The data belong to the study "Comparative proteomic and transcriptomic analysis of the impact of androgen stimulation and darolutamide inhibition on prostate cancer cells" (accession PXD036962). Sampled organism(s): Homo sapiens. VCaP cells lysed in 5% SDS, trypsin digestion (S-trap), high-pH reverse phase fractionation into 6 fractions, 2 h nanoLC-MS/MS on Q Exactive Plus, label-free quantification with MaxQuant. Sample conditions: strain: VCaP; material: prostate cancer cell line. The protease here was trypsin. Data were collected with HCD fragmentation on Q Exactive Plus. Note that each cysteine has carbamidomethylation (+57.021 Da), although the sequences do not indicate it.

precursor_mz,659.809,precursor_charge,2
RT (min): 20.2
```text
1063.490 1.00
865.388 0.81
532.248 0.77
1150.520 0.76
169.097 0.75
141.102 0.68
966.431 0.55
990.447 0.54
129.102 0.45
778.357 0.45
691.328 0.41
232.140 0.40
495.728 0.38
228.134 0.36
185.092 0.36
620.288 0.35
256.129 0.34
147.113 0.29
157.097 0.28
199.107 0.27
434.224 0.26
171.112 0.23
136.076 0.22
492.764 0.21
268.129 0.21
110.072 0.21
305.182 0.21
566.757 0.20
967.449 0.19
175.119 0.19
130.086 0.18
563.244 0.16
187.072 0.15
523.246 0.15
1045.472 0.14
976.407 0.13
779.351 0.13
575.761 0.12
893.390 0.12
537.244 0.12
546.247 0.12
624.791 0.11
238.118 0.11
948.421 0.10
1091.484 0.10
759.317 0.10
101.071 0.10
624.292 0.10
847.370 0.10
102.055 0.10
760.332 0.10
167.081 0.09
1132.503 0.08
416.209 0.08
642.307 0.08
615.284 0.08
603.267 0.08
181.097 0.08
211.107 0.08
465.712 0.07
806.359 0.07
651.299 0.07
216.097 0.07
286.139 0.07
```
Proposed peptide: APSPTSSAGEEGTK (confidence 99%)
PTMs: none; Chemical formula: C53H87N15O24; Calculated mass: 1317.6048 Da; Backbone bonds with an ion: 11 of 13; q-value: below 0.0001; Protein's organism: Homo sapiens; Order not shown by the fragments: G9-E10, G12-T13
Annotation: 147.113 is y1, 305.182 is y3, 434.224 is y4, 620.288 is y6, 691.328 is y7, 778.357 is y8, 865.388 is y9, 966.431 is y10, 1063.490 is y11, 532.248 is y11^2, 1150.520 is y12, 575.761 is y12^2, 624.292 is y13^2, 169.097 is b2, 256.129 is b3, 129.102 is y1-H2O, 130.086 is y1-NH3, 416.209 is y4-H2O, 603.267 is y6-NH3, 948.421 is y10-H2O, 1045.472 is y11-H2O, 1132.503 is y12-H2O, 566.757 is y12-H2O^2, 615.284 is y13-H2O^2, 238.118 is b3-H2O, 523.246 is b6-H2O, 141.102 is a2, 228.134 is a3, 651.299 is precursor-NH3^2, 157.097 is int PS-CO, 167.081 is int PS-H2O, 171.112 is int PT-CO, 181.097 is int PT-H2O, 185.092 is int PS, 187.072 is int GE, 199.107 is int PT, 216.097 is int SAG, 268.129 is int SPT-H2O, 286.139 is int SPT, 102.055 is imm(E), 624.791 is y13^2 isotope